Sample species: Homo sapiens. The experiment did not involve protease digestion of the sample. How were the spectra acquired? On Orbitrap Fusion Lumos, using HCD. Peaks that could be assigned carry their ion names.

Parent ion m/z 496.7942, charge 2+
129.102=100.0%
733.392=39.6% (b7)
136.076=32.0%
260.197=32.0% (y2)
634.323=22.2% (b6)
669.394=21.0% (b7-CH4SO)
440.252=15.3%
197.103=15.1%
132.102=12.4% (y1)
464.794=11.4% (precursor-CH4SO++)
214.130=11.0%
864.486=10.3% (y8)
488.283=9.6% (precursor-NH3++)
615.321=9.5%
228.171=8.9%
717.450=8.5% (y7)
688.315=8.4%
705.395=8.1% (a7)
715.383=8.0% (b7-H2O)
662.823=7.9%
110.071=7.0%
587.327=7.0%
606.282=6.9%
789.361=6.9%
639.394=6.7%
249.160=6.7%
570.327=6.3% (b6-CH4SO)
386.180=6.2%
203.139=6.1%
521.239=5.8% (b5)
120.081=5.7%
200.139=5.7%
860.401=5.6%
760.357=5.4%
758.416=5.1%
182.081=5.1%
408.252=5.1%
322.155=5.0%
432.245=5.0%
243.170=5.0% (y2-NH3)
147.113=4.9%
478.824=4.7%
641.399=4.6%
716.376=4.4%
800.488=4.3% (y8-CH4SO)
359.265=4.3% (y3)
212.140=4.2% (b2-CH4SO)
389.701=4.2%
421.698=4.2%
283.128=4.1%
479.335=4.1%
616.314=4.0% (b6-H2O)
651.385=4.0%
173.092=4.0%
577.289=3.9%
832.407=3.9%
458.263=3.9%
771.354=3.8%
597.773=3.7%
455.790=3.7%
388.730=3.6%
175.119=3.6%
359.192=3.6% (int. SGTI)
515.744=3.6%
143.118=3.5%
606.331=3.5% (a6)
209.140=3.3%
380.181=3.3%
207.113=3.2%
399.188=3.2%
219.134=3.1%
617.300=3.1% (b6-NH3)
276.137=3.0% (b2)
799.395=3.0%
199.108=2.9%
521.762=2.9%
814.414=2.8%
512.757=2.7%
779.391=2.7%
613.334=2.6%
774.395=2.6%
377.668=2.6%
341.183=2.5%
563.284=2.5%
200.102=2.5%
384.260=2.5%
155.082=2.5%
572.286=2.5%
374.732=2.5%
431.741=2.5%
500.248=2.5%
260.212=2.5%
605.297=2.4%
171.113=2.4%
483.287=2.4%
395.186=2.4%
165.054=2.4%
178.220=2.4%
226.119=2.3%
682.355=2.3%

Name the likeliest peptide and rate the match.
KM[Oxidation]SGTIVKI
Confidence: 99%

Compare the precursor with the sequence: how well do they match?
The calculated m/z comes out at 496.7941, for an error of +0.2 ppm.

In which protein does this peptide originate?
Ubiquitin carboxyl-terminal hydrolase 16 (USP16, Q9Y5T5), residues 228 to 236.

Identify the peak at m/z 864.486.
m/z 864.486 is due to y8, that is, the last 8 residues (MSGTIVKI), charge 1+.